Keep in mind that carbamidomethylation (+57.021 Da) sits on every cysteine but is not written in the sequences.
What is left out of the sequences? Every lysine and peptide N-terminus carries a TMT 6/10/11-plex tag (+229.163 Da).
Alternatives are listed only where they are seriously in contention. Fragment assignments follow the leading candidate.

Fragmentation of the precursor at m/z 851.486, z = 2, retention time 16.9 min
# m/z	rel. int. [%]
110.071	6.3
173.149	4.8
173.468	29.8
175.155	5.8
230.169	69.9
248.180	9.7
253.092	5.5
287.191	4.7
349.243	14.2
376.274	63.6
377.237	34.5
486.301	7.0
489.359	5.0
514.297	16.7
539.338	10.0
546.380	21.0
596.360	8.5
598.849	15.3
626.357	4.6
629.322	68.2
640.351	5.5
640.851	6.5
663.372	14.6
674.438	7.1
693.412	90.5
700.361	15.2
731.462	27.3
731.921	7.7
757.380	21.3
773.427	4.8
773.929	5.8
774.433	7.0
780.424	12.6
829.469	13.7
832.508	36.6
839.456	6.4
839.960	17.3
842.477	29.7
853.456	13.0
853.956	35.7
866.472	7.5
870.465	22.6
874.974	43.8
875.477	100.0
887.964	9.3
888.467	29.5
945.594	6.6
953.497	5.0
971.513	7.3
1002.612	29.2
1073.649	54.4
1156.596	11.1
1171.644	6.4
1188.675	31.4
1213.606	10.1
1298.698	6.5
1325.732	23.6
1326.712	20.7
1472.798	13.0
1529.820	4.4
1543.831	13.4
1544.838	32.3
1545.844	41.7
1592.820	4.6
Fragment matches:
* 376.274 = y1 +K
* 489.359 = y2 +I
* 546.380 = y3 +G
* 674.438 = y4 +Q
* 731.462 = y5 +G
* 832.508 = y6 +T
* 945.594 = y7 +I
* 1002.612 = y8 +G
* 1073.649 = y9 +A
* 1188.675 = y10 +D
* 1325.732 = y11 +H
* 663.372 = y11²⁺
* 377.237 = b1 +F
* 514.297 = b2 +H
* 629.322 = b3 +D
* 700.361 = b4 +A
* 757.380 = b5 +G
* 870.465 = b6 +I
* 971.513 = b7 +T
* 1156.596 = b9 +GQ
* 1213.606 = b10 +G
* 1171.644 = y10-NH3
* 953.497 = b7-H2O
* 349.243 = a1
* 486.301 = a2
* 842.477 = p-H2O²⁺
* 253.092 = internal HD
* 110.071 = immonium H
* 230.169 = whole tag
Candidate peptides:
1) FHDAGITGQGIK, almost certain
Elemental formula: C71[13C]8H126N18[15N]2O21; Monoisotopic mass: 1700.9615 Da; Explained intensity: 51%; Bond coverage: 11 of 11; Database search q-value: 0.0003; Species: Chaetomium thermophilum; Observed mass: 1700.957 Da; Residues the ladder does not order: none

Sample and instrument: The sample comes from Thermochaetoides thermophila. Sample details: strain: CGMCC 3.17990; material: mycelium; medium: CCM medium; time: 3 days growth; temperature: 30, 50 and 55 °C mixed in one TMT set; fraction: 11. Digestion protease: trypsin. Spectra were recorded on Q Exactive Plus using HCD fragmentation.